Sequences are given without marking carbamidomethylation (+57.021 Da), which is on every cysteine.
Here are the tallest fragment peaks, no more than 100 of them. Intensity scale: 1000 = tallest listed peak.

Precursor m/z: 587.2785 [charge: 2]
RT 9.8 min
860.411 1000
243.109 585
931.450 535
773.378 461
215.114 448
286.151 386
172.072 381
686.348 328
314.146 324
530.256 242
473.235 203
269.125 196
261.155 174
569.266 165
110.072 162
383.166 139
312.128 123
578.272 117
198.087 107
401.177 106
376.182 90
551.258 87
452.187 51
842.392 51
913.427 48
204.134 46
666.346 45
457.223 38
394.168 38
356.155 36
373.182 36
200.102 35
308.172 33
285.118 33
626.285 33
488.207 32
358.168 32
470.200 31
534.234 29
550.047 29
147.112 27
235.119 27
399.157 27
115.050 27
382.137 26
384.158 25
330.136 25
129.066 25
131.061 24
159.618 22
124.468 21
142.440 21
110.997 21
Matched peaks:
147.11 → y1
204.13 → y2
261.16 → y3
376.18 → y4
473.24 → y5
530.26 → y6
686.35 → y8
773.38 → y9
860.41 → y10
931.45 → y11
115.05 → b2
172.07 → b3
243.11 → b4
314.15 → b5
401.18 → b6
488.21 → b7
842.39 → y10-H2O
457.22 → y11-H2O++
383.17 → b6-H2O
470.20 → b7-H2O
569.27 → b8-H2O
626.29 → b9-H2O
215.11 → a4
286.15 → a5
373.18 → a6
578.27 → parent-H2O++
129.07 → internal GA
200.10 → internal GAA
Possible identities:
1. GGGAASSVGGPN[Deamidated]GGK	99%
Cleavages seen: 12 of 14
Protein match: Atrophin-1 (ATN1, P54259)
Species: Homo sapiens

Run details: Material from Homo sapiens was analysed. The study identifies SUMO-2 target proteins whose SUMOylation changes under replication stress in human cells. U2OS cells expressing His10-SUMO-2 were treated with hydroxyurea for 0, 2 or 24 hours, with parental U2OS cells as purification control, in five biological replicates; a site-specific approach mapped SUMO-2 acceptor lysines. Experimental condition: strain: U2OS; extract: His10-SUMO-2 conjugate purification (denaturing). Protease used: trypsin. The method of fragmentation was HCD.